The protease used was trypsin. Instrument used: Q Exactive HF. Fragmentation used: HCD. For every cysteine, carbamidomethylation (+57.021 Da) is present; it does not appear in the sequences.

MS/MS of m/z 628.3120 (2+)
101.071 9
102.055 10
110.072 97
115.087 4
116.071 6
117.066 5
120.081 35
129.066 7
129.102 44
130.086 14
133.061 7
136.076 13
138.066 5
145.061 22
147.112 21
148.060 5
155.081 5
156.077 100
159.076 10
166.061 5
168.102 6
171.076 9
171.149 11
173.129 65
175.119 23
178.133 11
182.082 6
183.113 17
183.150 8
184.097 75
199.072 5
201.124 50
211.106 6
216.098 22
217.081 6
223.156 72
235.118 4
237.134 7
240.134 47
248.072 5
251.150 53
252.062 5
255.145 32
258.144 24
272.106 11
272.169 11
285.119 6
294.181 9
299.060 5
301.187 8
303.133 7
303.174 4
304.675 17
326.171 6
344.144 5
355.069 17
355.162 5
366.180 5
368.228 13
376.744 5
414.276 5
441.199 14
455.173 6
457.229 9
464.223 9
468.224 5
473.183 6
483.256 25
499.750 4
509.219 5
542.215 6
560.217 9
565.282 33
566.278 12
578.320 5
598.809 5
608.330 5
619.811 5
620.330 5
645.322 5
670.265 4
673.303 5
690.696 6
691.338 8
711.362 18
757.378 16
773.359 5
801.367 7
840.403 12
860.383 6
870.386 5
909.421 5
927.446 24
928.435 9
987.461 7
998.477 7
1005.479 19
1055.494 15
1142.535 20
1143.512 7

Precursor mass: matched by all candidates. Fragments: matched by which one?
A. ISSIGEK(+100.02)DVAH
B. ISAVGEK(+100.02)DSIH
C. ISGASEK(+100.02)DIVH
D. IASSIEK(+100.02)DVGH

Choose C, ISGASEK(+100.02)DIVH.

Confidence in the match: 90%
Assigned peaks: {"y1": 156.077, "y2": 255.145, "y3": 368.228, "y4": 483.256, "y5": 711.362, "y6": 840.403, "y7": 927.446, "y7++": 464.223, "y8": 998.477, "y8++": 499.750, "y9": 1055.494, "y10": 1142.535, "b2": 201.124, "b3": 258.144, "b7": 773.359, "y1-H2O": 138.066, "y2-H2O": 237.134, "y7-H2O": 909.421, "b2-H2O": 183.113, "b3-H2O": 240.134, "b8-H2O": 870.386, "a2": 173.129, "int SGA": 216.098, "int EK(+100.02)D-H2O": 455.173, "int K(+100.02)DI": 457.229, "int EK(+100.02)D": 473.183, "int SEK(+100.02)D": 560.217, "Imm-E": 102.055, "Imm-H": 110.072}